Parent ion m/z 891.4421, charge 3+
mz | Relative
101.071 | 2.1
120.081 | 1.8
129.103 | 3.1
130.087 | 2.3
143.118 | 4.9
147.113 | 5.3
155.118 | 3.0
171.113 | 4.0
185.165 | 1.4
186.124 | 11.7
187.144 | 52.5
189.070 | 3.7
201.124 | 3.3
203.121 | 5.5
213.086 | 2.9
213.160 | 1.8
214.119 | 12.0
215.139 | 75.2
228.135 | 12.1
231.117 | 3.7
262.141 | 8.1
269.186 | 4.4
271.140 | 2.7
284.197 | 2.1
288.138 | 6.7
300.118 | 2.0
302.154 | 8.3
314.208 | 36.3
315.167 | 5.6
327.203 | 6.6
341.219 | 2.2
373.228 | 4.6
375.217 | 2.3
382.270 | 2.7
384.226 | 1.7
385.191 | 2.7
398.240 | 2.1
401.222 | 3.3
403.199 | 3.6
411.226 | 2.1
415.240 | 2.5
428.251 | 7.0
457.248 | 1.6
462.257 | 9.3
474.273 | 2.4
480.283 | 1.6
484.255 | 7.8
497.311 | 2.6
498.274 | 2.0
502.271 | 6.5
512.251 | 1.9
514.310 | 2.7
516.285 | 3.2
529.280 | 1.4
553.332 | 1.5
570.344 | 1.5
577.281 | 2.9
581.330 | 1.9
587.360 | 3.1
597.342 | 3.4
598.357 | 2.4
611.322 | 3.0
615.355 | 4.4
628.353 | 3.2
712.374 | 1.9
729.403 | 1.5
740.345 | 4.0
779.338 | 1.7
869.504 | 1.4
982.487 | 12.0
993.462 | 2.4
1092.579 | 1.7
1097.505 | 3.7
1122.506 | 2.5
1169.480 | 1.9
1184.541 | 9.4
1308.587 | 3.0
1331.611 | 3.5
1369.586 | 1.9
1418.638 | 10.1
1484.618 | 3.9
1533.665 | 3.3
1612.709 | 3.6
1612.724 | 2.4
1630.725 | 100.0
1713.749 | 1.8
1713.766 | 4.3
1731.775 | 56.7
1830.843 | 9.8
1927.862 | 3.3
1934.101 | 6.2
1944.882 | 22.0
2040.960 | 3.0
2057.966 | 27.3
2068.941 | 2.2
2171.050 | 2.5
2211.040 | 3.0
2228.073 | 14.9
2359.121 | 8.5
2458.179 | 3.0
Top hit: TLVMGILNVTPDSFSDGGKYDSLDK
P(correct): 99%
Alternatives: none in contention
Modified residues: none
Formula: C117H186N28O41S
Calculated mass: 2671.3051 Da
Error: -0.2 ppm
Bond coverage: 20 of 24
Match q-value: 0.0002
Protein: Dihydropteroate synthase (sul, P28822)
Protein's organism: Bacillus subtilis
Residues whose order the peaks leave open: T1-L2, G17-K19, S22-L23
Assignments: {"1630.73": "y(15)", "215.14": "b(2)", "1731.78": "y(16)", "187.14": "a(2)", "314.21": "b(3)", "2057.97": "y(19)", "1944.88": "y(18)", "2228.07": "y(21)", "228.14": "int. LN", "982.49": "y(9)", "214.12": "int. NV", "186.12": "int. GK", "1418.64": "y(13)", "1830.84": "y(17)", "1184.54": "y(11)", "462.26": "y(4)", "2359.12": "y(22)", "302.15": "int. MGI", "262.14": "y(2)", "484.26": "b(5)-H2O", "428.25": "int. LNVT", "288.14": "int. VMG", "327.20": "int. LNV", "502.27": "b(5)", "315.17": "int. NVT", "203.12": "int. VM-CO", "147.11": "y(1)", "143.12": "int. GI-CO", "615.36": "b(6)", "1713.77": "y(16)-H2O", "171.11": "int. GI", "740.35": "y(6)", "231.12": "int. VM", "189.07": "int. MG", "1097.51": "y(10)", "1612.71": "y(15)-H2O", "1331.61": "y(12)", "597.34": "b(6)-H2O", "401.22": "int. LVMG", "201.12": "int. VT", "1927.86": "y(18)-NH3", "1533.67": "y(14)", "129.10": "y(1)-H2O", "587.36": "a(6)", "2458.18": "y(23)", "2211.04": "b(21)", "2040.96": "y(19)-NH3", "577.28": "y(5)", "213.09": "int. PD", "415.24": "int. MGIL", "2171.05": "y(20)", "474.27": "a(5)", "130.09": "y(1)-NH3", "341.22": "int. ILN", "284.20": "int. GIL", "398.24": "int. GILN", "300.12": "int. PDS", "213.16": "int. LV", "120.08": "imm F", "185.17": "int. LV-CO"}

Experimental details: Organism of origin: Bacillus subtilis subsp. subtilis str. 168. Recorded for this sample: strain: 168. The protease here was trypsin. Spectra from Q Exactive.